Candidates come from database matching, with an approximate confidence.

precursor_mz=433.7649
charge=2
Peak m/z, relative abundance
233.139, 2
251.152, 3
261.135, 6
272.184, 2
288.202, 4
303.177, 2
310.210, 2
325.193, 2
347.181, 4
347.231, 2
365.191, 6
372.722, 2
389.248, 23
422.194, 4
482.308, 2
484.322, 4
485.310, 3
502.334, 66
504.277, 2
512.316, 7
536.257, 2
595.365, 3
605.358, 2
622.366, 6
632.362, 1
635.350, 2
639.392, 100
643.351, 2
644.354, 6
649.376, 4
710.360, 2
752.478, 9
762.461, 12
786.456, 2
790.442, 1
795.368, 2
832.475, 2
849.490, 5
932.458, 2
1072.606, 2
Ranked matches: {"NIHLTLR": 0.98}
PTMs: none; Error: +2.1 ppm; Cleavages seen: 5 of 6; Protein: NmrA-like family domain-containing protein 1 (Nmral1, Q8K2T1); Position in protein: 281-287; Taxon: Mus musculus; Order not shown by the fragments: L6-R7
Peak annotations:
288.202: y2
347.181: b3-H2O
365.191: b3
389.248: y3
484.322: y4-H2O
485.310: y4-NH3
502.334: y4
622.366: y5-NH3
639.392: y5
752.478: y6

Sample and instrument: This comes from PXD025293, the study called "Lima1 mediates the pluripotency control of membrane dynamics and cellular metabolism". The specimen is from Mus musculus. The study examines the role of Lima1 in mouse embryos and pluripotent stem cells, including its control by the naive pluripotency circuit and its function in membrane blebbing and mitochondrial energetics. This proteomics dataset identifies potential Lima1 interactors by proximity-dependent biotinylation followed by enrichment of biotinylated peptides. Sample conditions: treatment: proximity-dependent biotinylation of Lima1 interactors; extract: anti-biotin antibody enrichment of biotinylated peptides. Peptides were produced with trypsin as the protease. The data come from timsTOF Pro. Where isotope peaks gave a fragment's charge, it was converted to its singly charged m/z.